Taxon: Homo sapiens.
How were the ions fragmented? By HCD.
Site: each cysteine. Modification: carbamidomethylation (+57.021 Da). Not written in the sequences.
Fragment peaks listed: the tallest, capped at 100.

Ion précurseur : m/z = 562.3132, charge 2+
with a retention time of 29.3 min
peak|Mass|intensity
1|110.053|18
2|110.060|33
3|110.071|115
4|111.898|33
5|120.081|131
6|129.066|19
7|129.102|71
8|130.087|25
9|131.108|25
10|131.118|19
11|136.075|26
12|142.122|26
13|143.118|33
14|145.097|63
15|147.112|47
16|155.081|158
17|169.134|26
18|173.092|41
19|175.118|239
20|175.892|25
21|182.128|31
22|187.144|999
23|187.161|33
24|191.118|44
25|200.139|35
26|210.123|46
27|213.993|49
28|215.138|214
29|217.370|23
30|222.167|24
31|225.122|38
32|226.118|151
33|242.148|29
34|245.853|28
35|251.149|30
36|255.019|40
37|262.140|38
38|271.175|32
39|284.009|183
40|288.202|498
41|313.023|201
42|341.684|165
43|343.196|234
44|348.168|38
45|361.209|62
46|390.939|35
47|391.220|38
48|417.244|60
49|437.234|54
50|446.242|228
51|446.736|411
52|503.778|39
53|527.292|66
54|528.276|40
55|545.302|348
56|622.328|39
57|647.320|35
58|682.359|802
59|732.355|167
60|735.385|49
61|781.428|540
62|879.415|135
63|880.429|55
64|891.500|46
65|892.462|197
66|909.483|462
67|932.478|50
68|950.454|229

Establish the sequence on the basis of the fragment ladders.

The neutral mass of the precursor (m/z 562.3132, 2+) is 1122.612 Da.

We read the y series from the C-terminus, starting from water plus a proton (19.018):
y1 175.118: +156.100 = R
y2 288.202: +113.084 = L/I
y3 417.244: +129.042 = E
y4 545.302: +128.058 = Q
y5 682.359: +137.057 = H
y6 781.428: +99.069 = V
y7 909.483: +128.055 = Q
Remainder from the last y ion to MH+: 214.14 = a gap consistent with L/I + T

b series, read from the N-terminus, beginning at a proton (1.007):
b2 215.138: +214.131 = a gap consistent with L/I + T
b3 343.196: +128.058 = Q

Result: <214.131>QVHQELR, incomplete where a mass is shown. L stands for leucine or isoleucine, which have the same mass.

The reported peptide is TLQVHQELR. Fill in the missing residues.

214.131 Da is TL, whose residues add up to 214.132.
Total: 1122.615 Da calculated, 1122.612 Da from the precursor.

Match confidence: almost certain
Marked peaks: y1 at 175.118; y2 at 288.202; y3 at 417.244; y4 at 545.302; y5 at 682.359; y5^2+ at 341.684; y6 at 781.428; y6^2+ at 391.220; y7 at 909.483; b2 at 215.138; b3 at 343.196; y2-NH3 at 271.175; y4-H2O at 527.292; y4-NH3 at 528.276; y7-NH3 at 892.462; y7-H2O^2+ at 446.242; y7-NH3^2+ at 446.736; b8-NH3 at 932.478; a2 at 187.144; internal-LQ at 242.148; Imm-H at 110.071